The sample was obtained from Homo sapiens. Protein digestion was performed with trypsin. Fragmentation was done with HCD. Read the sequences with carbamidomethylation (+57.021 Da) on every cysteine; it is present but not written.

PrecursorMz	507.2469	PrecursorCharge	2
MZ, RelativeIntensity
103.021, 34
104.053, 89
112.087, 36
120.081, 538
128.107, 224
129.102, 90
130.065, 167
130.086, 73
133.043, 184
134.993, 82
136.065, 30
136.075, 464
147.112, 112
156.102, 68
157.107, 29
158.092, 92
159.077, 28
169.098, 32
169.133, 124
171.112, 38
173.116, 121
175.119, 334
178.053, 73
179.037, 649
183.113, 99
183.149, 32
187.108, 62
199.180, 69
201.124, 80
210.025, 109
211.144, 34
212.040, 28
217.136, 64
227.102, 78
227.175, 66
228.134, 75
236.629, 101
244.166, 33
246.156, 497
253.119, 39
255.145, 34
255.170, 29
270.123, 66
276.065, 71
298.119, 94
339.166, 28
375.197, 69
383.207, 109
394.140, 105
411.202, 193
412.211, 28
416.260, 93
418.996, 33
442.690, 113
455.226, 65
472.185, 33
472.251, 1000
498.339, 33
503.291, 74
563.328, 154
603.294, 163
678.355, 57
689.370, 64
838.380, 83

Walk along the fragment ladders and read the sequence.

The neutral mass is 1012.479 Da for the 2+ precursor at m/z 507.2469.

y-ion ladder, read starting at the C-terminus, from H2O plus a proton (19.018):
y1 175.119: +156.101 = R
y2 246.156: +71.037 = A
y3 375.197: +129.041 = E
y4 472.251: +97.054 = P
y5 603.294: +131.043 = M
End of the y ladder to MH+: 410.19 = a stretch of undetermined residues

The b ions, taken from the N-terminus, build up from a proton (1.007):
b 298.119: +297.112 = a stretch of undetermined residues
b 411.202: +113.083 = L/I

So far the sequence reads [297.112 Da]LMPEAR, with masses in place of the unread parts. Read L as L or I.

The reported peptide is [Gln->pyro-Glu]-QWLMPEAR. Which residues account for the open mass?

297.112 = [Gln->pyro-Glu]-QW (calculated 297.111)
The whole peptide comes to 1012.480 Da, against 1012.479 measured.

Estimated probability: 99%
Matched peaks:
m/z 104.053: immonium M
m/z 112.087: immonium R-NH3
m/z 157.107: y1-H2O
m/z 158.092: y1-NH3
m/z 175.119: y1
m/z 236.629: y4 2+
m/z 246.156: y2
m/z 270.123: a2
m/z 298.119: b2
m/z 375.197: y3
m/z 383.207: a3
m/z 411.202: b3
m/z 455.226: y4-NH3
m/z 472.251: y4
m/z 603.294: y5